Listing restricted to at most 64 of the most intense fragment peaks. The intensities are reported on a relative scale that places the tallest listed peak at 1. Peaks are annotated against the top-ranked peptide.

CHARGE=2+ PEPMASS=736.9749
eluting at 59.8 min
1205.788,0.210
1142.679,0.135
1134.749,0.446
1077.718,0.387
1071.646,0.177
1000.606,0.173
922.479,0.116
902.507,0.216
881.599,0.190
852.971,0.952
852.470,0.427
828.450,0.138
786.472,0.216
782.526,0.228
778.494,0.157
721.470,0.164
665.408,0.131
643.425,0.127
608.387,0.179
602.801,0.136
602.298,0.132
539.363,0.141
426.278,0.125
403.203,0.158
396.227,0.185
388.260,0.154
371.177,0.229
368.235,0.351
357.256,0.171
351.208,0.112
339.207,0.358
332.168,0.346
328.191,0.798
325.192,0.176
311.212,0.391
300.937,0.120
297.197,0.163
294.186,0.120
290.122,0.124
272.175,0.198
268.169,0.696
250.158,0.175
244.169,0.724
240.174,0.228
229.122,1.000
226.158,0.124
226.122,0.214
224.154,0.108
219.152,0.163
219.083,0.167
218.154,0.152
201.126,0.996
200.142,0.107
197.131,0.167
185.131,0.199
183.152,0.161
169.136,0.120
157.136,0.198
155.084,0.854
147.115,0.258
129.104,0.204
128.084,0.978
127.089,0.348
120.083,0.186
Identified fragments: 147.115 y1+ +K | 244.169 y2+ +P | 357.256 y3+ +L | 782.526 y8+ | 881.599 y9+ +V | 1077.718 y11+ +PV | 539.363 y11++ | 1134.749 y12+ +G | 1205.788 y13+ +A | 155.084 b2+ +GP | 268.169 b3+ +L | 339.207 b4+ +A | 396.227 b5+ +G | 129.104 y1-H2O+ | 226.158 y2-H2O+ | 250.158 b3-H2O+ | 127.089 a2+ | 240.174 a3+ | 311.212 a4+ | 368.235 a5+ | 226.122 internal AGP | 325.192 internal AGPV
Peptide matches:
1) GPLAGPVVAAAVILPK | near certain
Chemical formula: C70H121N17O17 | Theoretical neutral mass: 1471.9126 Da | Error: +15.3 ppm | Backbone bonds with an ion: 9 of 15 | Source protein: Ribonuclease HII (rnhB, A0A2R8A097) | Observed mass: 1471.935 Da | Residues the ladder does not order: G1-P2, P6-V7, A9-I13

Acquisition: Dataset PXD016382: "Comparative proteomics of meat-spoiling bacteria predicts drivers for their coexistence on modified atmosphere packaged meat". The sample: material: bacterial cells; medium: meat simulation medium; time: exponential growth phase. Protease: trypsin. Acquisition: HCD on Q Exactive HF-X.